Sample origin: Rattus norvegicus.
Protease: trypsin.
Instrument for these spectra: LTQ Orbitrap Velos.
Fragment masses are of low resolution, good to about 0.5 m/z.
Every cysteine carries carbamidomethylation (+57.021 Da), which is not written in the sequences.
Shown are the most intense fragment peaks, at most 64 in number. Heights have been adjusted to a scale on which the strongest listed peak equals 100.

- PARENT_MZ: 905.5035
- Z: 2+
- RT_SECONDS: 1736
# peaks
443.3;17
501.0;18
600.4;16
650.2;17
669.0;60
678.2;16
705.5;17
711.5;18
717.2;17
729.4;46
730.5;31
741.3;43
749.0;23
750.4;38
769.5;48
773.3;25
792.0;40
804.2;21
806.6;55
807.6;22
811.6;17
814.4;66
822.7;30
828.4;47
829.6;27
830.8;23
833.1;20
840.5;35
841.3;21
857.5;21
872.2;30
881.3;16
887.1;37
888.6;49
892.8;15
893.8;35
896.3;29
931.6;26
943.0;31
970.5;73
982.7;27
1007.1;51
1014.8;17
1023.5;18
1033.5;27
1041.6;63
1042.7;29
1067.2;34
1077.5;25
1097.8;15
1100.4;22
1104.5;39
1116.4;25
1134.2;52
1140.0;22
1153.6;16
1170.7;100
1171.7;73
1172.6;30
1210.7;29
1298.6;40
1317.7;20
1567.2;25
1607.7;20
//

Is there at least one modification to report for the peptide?
No, nothing to report.

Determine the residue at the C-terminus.
K, lysine.

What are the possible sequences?
VVIAEKEAAAVEELNPK
Estimated confidence: 99%

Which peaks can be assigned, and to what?
| m/z | ion |
|---|---|
| 1170.7 | y11 |
| 970.5 | y9 |
| 1171.7 | y11 isotope |
| 1041.6 | y10 |
| 806.6 | y15++ |
| 769.5 | b7 |
| 828.4 | y7 |
| 729.4 | y6 |
| 1298.6 | y12 |
| 840.5 | b8 |
| 1042.7 | y10 isotope |
| 1210.7 | b12 |
| 982.7 | b10 |
| 841.3 | b8 isotope |
| 1023.5 | y10-H2O |
| 1153.6 | y11-NH3 |
| 600.4 | y5 |

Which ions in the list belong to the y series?
y5, y6, y7, y9, y10, y11, y12 and y15.

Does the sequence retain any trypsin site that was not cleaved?
After K6; 1 in total.

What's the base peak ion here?
The ion y11 gives the peak at m/z 1170.7; it corresponds to the last 11 residues (EAAAVEELNPK), charge 1+.

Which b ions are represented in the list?
b7, b8, b10 and b12.